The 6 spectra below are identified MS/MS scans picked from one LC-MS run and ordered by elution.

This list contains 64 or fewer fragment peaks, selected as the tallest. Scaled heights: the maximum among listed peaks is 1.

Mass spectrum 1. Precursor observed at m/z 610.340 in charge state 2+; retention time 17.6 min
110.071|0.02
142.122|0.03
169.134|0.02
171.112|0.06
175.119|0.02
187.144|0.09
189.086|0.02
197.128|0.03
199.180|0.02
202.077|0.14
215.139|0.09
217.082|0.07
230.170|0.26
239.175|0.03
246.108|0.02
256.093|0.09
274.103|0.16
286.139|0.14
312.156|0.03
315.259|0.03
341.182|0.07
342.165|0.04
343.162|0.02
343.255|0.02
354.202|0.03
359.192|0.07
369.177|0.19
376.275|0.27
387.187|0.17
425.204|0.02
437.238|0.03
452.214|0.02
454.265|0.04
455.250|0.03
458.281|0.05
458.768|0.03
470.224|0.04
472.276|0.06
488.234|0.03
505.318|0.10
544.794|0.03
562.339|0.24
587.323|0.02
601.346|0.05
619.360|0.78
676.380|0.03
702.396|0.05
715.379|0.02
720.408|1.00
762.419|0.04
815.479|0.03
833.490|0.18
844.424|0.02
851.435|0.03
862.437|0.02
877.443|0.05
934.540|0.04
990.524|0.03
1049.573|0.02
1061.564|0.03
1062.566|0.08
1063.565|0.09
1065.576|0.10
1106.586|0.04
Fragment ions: y1+ 376.28, y2+ 505.32, y3+ 562.34, y4+ 619.36, y5+ 720.41, y6+ 833.49, y7+ 934.54, y8+ 1049.57, y9+ 1106.59, b2+ 171.11, b3+ 286.14, b4+ 387.19, y4-H2O+ 601.35, y5-H2O+ 702.40, y6-H2O+ 815.48, y7-H2O++ 458.77, y9-H2O++ 544.79, b4-H2O+ 369.18, a4+ 359.19, int(TL-CO) 187.14, int(DT-CO) 189.09, int(TL-H2O) 197.13, int(TL) 215.14, int(DT) 217.08, int(GDT-H2O) 256.09, int(GDT) 274.10, cleaved tag 230.17
Candidate: IGDTLTGGEK[TMT6plex], 99%
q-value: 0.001

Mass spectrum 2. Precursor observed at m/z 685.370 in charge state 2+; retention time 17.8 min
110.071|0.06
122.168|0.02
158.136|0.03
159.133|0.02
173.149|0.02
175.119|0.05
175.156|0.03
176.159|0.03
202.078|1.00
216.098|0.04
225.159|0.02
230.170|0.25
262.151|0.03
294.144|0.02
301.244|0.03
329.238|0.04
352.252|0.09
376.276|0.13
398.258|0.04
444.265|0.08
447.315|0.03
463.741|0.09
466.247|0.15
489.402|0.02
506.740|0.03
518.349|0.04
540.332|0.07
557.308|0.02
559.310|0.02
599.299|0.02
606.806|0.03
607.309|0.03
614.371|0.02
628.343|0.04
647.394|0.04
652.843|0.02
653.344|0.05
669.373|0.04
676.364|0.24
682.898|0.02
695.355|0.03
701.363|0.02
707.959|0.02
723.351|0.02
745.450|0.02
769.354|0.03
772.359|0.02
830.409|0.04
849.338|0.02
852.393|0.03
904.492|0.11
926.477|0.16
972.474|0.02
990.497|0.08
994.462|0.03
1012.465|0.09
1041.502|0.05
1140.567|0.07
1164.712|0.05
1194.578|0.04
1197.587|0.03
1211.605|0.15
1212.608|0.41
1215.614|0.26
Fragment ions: y1+ 376.28, y2+ 447.32, y3+ 518.35, y4+ 647.39, y7+ 904.49, y8+ 1041.50, b1+ 329.24, b2+ 466.25, b5+ 723.35, b6+ 852.39, b8+ 994.46, a1+ 301.24, a5+ 695.36, parent-H2O++ 676.36, cleaved tag 230.17
Candidate: [TMT6plex]-VDGAEEAAK[TMT6plex] with a sodium ion in place of a proton (+21.982 Da); the site is not settled, 90%
Source protein: Elongation factor Ts (tsf, A0A0N0ZSR6); Protein positions: 170-178

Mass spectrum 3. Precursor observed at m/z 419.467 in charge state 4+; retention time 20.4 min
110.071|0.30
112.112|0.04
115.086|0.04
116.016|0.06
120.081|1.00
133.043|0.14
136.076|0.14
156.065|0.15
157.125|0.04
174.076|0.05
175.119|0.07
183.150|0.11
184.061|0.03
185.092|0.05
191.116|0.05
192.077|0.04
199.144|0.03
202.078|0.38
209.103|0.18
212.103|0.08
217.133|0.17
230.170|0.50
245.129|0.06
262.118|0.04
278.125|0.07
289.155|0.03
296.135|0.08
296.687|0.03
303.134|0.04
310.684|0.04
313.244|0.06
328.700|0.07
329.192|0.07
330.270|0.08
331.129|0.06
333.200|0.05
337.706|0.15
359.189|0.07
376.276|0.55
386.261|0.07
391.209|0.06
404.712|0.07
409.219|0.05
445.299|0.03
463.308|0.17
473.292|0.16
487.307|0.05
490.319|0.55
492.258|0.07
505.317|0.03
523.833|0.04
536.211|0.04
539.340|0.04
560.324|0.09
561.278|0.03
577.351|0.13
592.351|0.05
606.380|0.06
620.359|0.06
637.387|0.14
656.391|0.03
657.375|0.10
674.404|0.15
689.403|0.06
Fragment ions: y1+ 376.28, y2+ 463.31, y3+ 577.35, y4+ 674.40, y4++ 337.71, b2+ 209.10, b3+ 296.14, b4+ 409.22, y2-H2O+ 445.30, y3-NH3+ 560.32, y4-H2O+ 656.39, y4-NH3+ 657.38, y4-H2O++ 328.70, y4-NH3++ 329.19, b3-H2O+ 278.13, b4-H2O+ 391.21, b5-H2O+ 492.26, int(SP) 185.09, int(PN) 212.10, int(PF-CO) 217.13, int(PF) 245.13, H immonium 110.07, F immonium 120.08, C(cam) immonium 133.04, cleaved tag 230.17
Candidate: AHSITC[Carbamidomethyl]SPFPNSK[TMT6plex], 99%
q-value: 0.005; Source protein: Phosphomethylpyrimidine synthase (thiC, A0AAD1DWB7); Protein positions: 2-14

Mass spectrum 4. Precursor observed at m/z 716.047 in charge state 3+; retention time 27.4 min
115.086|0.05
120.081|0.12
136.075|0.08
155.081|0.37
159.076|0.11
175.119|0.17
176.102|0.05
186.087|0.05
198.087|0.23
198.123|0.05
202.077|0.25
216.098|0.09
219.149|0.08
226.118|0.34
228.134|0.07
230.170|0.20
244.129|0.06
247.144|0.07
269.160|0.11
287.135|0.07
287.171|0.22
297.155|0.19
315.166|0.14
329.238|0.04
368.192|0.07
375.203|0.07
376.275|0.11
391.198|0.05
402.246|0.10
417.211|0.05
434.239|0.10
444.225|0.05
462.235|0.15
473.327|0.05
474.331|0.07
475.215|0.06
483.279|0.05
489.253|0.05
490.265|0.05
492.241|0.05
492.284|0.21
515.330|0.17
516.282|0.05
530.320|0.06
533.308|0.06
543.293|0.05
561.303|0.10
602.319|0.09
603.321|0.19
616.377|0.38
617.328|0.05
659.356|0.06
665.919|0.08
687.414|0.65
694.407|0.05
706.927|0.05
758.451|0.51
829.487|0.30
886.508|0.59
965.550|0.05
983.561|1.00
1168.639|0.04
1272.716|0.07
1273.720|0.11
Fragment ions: y1+ 175.12, y3+ 402.25, y4+ 515.33, y5+ 616.38, y6+ 687.41, y7+ 758.45, y8+ 829.49, y9+ 886.51, y10+ 983.56, y10++ 492.28, y12+ 1168.64, b2+ 159.08, b3+ 216.10, b4+ 315.17, b5+ 462.24, b6+ 561.30, y10-H2O+ 965.55, y10-H2O++ 483.28, b3-H2O+ 198.09, b4-H2O+ 297.16, b5-H2O+ 444.23, b6-H2O+ 543.29, a4+ 287.17, a5+ 434.24, a6+ 533.31, int(PG) 155.08, int(GQ) 186.09, int(QP-CO) 198.12, int(VF-CO) 219.15, int(QP) 226.12, int(VQ) 228.13, int(SGV) 244.13, int(VF) 247.14, int(TGQ) 287.14, int(PGAAA) 368.19, int(FVQ) 375.20, int(SGVF) 391.20, F immonium 120.08
Candidate: ASGVFVQSTTGQPGAAATIQVR, 99%
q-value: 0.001

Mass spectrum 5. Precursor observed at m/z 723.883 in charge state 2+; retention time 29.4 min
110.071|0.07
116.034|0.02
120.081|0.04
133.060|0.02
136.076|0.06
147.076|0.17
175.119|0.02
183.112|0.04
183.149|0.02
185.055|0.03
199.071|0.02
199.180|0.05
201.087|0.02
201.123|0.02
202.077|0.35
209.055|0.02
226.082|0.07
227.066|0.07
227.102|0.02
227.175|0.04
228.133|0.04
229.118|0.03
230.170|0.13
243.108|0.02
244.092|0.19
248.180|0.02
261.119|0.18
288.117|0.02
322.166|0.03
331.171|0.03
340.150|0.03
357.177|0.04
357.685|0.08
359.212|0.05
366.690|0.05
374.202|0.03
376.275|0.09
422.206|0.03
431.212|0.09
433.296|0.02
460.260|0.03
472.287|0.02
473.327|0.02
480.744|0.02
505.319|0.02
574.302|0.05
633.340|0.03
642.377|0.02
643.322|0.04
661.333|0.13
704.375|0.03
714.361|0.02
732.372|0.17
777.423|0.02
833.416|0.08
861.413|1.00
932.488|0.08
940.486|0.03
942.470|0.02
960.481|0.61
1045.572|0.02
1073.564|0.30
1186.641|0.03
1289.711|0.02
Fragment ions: y1+ 147.08, y2+ 261.12, y3+ 374.20, b1+ 359.21, b2+ 460.26, b3+ 574.30, b4+ 661.33, b5+ 732.37, b6+ 861.41, b7+ 960.48, b8+ 1073.56, b9+ 1186.64, y2-H2O+ 243.11, y2-NH3+ 244.09, y3-NH3+ 357.18, b4-H2O+ 643.32, b5-H2O+ 714.36, b7-H2O+ 942.47, a4+ 633.34, a5+ 704.38, a6+ 833.42, a7+ 932.49, a8+ 1045.57, int(LL-CO) 199.18, int(AE) 201.09, int(EV-CO) 201.12, int(LL) 227.18, int(LN) 228.13, int(EV) 229.12, int(SAE) 288.12, cleaved tag 230.17
Candidate: [TMT6plex]-ETNSAEVLLNQ, 99%
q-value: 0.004; Cleavage: one end was not made by the enzyme

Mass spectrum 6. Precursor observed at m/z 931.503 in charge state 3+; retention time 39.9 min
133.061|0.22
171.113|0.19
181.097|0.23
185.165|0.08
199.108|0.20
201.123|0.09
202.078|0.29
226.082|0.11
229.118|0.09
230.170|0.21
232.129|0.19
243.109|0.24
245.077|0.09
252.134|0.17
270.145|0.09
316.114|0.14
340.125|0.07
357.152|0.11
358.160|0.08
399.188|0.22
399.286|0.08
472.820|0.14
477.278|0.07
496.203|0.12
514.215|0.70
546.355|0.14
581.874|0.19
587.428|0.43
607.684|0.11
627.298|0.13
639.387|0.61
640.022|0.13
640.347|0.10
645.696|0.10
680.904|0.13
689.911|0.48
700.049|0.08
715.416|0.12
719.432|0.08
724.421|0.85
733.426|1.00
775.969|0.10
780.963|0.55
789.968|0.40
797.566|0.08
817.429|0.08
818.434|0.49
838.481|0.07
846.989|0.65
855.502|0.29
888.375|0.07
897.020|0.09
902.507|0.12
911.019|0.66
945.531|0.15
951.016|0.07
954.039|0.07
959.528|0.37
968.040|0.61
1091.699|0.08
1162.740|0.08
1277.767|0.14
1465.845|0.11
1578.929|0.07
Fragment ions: y1+ 133.06, y2+ 232.13, b1+ 587.43, b3+ 797.57, b3++ 399.29, b4++ 472.82, b5+ 1091.70, b5++ 546.36, b6+ 1162.74, b6++ 581.87, b7+ 1277.77, b7++ 639.39, b8++ 689.91, b9+ 1465.85, b9++ 733.43, b10+ 1578.93, b10++ 789.97, b11++ 846.99, b12++ 911.02, b13++ 968.04, b8-H2O++ 680.90, b9-H2O++ 724.42, b10-H2O++ 780.96, b11-NH3++ 838.48, b12-NH3++ 902.51, b13-NH3++ 959.53, int(PT-CO) 171.11, int(PT-H2O) 181.10, int(PT) 199.11, int(SI) 201.12, int(DL) 229.12, int(NQ) 243.11, int(ED) 245.08, int(PTA-H2O) 252.13, int(PTA) 270.15, int(AED) 316.11, int(NQN) 357.15, int(EDL) 358.16, int(PTAE) 399.19, int(PTAED) 514.22, int(PTAEDL) 627.30, cleaved tag 230.17
Candidate: [TMT6plex]-K[TMT6plex]PIFFADTSINQNPTAEDLVN, 99%
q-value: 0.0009; Cleavage: one end was not made by the enzyme

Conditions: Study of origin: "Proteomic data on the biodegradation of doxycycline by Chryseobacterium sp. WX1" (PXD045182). Derived from Chryseobacterium sp. P567. Sample details: strain: WX1; material: cells; time: 24 h; medium: doxycycline degradation medium. Proteins were digested with trypsin. For these measurements the instrument was Orbitrap Exploris 480 and fragmentation was done by HCD.